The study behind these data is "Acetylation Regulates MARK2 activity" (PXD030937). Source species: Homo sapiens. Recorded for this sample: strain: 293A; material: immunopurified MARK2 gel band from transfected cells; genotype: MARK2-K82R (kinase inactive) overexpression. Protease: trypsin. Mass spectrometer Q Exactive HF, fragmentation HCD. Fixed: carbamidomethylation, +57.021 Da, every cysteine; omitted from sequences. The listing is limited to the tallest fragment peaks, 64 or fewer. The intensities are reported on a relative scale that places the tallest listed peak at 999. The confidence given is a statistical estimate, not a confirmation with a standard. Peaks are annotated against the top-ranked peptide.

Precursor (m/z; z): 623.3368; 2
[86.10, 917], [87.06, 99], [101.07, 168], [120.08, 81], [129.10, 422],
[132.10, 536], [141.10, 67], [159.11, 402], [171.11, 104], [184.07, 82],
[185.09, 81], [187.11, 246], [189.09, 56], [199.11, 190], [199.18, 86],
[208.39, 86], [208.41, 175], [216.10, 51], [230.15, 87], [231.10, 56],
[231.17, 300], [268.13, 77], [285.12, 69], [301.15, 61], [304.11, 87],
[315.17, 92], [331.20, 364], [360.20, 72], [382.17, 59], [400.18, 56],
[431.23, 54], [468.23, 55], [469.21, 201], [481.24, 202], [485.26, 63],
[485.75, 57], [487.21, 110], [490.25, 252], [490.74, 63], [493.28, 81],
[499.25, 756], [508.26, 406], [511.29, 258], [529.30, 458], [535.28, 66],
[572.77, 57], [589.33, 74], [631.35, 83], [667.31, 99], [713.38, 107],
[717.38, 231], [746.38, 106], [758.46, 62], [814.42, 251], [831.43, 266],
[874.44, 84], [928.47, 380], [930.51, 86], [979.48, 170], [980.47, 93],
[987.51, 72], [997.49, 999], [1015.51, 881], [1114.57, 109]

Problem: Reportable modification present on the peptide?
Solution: No.

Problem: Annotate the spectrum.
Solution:
132.10,y1
231.17,y2
717.38,y7
230.15,b2
331.20,b3
529.30,b5
713.38,b7
814.42,b8
928.47,b9
1015.51,b10
508.26,b10(2+)
1114.57,b11
511.29,b5-18
997.49,b10-18
499.25,b10-18(2+)
987.51,a10
159.11,internal-SV-28
171.11,internal-TP-28
185.09,internal-PS
187.11,internal-SV
189.09,internal-ST
199.11,internal-TP
216.10,internal-TN
301.15,internal-NSV
400.18,internal-PSTN
487.21,internal-PSTNS
86.10,imm(L/I)
87.06,imm(N)

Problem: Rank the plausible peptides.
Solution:
* KTTPTPSTNSVL (0.99)

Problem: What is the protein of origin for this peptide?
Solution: Serine/threonine-protein kinase MARK2 (MARK2, Q7KZI7), residues 465 to 476.

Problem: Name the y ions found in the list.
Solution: y1, y2 and y7.